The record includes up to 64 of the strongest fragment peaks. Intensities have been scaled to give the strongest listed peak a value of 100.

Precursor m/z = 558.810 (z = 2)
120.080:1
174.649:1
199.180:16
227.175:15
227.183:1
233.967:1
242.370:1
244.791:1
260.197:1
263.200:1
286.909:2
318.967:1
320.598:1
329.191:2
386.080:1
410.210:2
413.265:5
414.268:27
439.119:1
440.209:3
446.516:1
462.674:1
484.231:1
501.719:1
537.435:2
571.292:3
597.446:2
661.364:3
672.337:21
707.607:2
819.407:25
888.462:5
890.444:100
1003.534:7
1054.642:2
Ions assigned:
  329.19 y3+ +GPR
  571.29 y5+ +NQ
  672.34 y6+ +T
  819.41 y7+ +F
  410.21 y7++
  890.44 y8+ +A
  1003.53 y9+ +L
  227.18 b2+ +IL
  199.18 a2+
  120.08 immonium F
Ranked matches: {"ILAFTNQGPR": "very strong"}
Modified residues: none
Intensity explained: 73%
Bond coverage: 6 of 9
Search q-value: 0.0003

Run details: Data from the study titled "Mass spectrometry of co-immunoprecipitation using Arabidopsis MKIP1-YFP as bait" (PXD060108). The sample originates from Arabidopsis thaliana. Sample conditions: strain: Col-0; extract: anti-YFP co-immunoprecipitate. Proteolysis was carried out with trypsin. Source instrument: Q Exactive. These are deconvoluted peaks, so an ion of higher charge, the precursor included, can appear at its 1+ m/z.